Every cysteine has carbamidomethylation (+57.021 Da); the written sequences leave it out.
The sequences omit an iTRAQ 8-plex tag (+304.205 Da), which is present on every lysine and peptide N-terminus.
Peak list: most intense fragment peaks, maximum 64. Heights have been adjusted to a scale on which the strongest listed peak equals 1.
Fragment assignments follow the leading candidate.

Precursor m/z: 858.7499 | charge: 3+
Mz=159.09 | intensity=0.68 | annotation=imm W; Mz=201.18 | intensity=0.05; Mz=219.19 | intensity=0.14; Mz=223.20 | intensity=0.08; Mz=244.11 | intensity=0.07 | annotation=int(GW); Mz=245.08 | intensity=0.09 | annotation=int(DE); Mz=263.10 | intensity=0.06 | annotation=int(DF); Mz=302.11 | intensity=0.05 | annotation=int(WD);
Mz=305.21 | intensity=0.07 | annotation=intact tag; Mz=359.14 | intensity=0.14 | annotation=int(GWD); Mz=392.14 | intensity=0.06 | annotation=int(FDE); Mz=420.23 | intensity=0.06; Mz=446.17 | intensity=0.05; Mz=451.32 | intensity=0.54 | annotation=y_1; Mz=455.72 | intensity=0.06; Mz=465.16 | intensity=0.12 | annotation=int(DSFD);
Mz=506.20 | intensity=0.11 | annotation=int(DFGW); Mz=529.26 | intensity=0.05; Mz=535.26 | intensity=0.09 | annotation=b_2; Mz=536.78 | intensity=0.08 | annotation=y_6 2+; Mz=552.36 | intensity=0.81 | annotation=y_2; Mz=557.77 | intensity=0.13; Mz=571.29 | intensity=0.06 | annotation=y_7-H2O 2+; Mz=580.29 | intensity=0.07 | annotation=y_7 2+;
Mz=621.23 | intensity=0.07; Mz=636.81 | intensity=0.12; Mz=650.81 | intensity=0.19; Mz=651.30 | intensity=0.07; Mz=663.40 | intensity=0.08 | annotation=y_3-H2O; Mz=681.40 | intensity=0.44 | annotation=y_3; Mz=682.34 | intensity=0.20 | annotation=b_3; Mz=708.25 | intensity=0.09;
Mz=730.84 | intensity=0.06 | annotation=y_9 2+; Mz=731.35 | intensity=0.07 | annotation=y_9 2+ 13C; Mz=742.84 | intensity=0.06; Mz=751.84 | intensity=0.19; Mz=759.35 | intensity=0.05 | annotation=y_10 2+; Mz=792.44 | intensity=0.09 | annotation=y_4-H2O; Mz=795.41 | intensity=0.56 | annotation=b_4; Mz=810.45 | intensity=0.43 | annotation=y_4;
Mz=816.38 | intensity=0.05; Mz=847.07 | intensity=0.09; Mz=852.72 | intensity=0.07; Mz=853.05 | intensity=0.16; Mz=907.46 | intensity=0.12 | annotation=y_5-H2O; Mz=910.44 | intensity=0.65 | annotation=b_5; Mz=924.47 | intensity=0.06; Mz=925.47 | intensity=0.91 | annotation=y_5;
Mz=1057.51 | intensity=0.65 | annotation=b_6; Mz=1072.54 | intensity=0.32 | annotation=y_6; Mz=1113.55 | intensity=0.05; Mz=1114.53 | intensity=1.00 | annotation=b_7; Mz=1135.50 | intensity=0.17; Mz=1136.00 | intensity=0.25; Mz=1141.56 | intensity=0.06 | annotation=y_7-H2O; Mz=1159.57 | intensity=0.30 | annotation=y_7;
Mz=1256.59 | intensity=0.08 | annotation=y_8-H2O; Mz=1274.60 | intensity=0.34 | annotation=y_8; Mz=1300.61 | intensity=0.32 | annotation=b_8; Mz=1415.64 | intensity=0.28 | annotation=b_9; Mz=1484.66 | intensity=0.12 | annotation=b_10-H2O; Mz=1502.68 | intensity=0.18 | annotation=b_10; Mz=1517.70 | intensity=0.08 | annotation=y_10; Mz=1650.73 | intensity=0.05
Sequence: N(deam)DFIDFGWDSFDEETK, firm, 99%
Calculated monoisotopic mass: 2573.2059 Da | Precursor error: +8.5 ppm | Explained intensity: 82% | Backbone bonds with an ion: 14 of 15 | Neutral mass: 2573.228 Da | Residues the ladder does not order: N1-D2

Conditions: Material from Phaeodactylum tricornutum was analysed. Sample conditions: material: cells. Digestion of the proteins employed trypsin. The instrument in this experiment was LTQ Orbitrap Velos.